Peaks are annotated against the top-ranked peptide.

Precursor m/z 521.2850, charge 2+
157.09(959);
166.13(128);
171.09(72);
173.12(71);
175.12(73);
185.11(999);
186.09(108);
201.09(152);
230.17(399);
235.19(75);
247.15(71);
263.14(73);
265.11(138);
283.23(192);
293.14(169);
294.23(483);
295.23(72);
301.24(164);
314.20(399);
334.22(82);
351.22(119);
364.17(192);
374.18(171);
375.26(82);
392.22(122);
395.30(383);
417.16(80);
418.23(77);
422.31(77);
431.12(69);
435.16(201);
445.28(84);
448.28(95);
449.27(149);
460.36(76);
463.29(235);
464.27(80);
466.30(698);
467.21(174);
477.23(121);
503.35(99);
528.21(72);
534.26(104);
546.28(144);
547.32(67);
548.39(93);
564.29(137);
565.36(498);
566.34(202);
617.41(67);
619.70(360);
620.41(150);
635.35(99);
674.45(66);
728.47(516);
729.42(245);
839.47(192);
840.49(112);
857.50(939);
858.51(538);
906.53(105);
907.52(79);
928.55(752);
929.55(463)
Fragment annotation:
y1 +F	166.13
y2 +K	294.23
y3 +T	395.30
y4 +A	466.30
y5 +V	565.36
y5++	283.23
y6 +Y	728.47
y7 +E	857.50
y8 +A	928.55
b2 +LA	185.11
b3 +E	314.20
b4 +Y	477.23
y4-H2O	448.28
y7-H2O	839.47
a2	157.09
y4-NH3 or a4	449.27
y5-NH3 or a5	548.39
y4 isotope	467.21
y5 isotope	566.34
y6 isotope	729.42
y7 isotope	858.51
y8 isotope	929.55
Candidate: LAEYVATKF
Reliability: 99%
Modified residues: none; Precursor error: +1.2 ppm; Cleavages seen: 8 of 8

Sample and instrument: Experimental condition: organism: enrichment culture (Acetobacterium wieringae and Comamonas sp.); material: cells; medium: H2/bicarbonate minimal medium; treatment: no isoprene; time: 10 days. Cleavage enzyme: trypsin. Instrument used: Orbitrap Fusion Lumos. Fragmentation used: HCD. Fragments were measured at unit resolution, so match them within 0.5 m/z.